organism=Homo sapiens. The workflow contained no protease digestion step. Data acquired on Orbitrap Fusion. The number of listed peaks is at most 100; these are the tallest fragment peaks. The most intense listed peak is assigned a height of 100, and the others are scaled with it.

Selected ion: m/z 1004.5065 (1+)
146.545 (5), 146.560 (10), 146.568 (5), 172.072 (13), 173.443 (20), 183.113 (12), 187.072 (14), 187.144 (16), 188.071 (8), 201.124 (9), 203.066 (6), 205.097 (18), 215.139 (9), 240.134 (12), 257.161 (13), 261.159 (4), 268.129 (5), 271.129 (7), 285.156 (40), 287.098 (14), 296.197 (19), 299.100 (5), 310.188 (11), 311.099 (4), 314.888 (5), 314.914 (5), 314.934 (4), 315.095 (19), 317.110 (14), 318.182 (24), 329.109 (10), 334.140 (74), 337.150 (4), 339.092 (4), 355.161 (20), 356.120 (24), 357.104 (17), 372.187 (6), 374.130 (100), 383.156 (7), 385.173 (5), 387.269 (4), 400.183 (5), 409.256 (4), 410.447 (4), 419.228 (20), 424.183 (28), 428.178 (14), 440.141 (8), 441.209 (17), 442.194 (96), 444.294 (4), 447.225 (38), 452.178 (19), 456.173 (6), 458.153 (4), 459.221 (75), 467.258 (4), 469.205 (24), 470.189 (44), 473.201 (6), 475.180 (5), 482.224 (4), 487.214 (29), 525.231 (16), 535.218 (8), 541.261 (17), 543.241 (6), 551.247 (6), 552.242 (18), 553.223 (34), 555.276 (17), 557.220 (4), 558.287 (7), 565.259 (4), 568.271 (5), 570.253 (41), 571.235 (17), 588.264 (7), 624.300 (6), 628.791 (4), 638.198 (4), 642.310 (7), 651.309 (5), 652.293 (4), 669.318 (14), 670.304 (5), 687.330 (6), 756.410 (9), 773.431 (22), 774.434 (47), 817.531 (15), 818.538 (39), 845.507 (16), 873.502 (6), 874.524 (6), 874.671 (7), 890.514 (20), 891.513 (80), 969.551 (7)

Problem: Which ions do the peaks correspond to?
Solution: b4 at 374.130, a5 at 459.221, b5-NH3 at 470.189, internal-NGI at 285.156, b5 at 487.214, b4-H2O at 356.120, y2 at 318.182, b5-H2O at 469.205, y3 at 419.228, y1 at 205.097, b4-NH3 at 357.104, b7-H2O at 669.318, b3 at 317.110, internal-DNG at 287.098, b7 at 687.330, b2 at 203.066, internal-DNGI at 400.183, b6-H2O at 568.271, b7-NH3 at 670.304

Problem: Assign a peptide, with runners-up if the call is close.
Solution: SDNGIVTLW
How sure: almost certain
Probably mixed in: GEFIIGRVI, 1+, precursor 1003.60. Ions: b2 at 187.072, b3 at 334.140, y3 at 387.269, y4 at 444.294, b4 at 447.225, b7 at 773.431, y7 at 817.531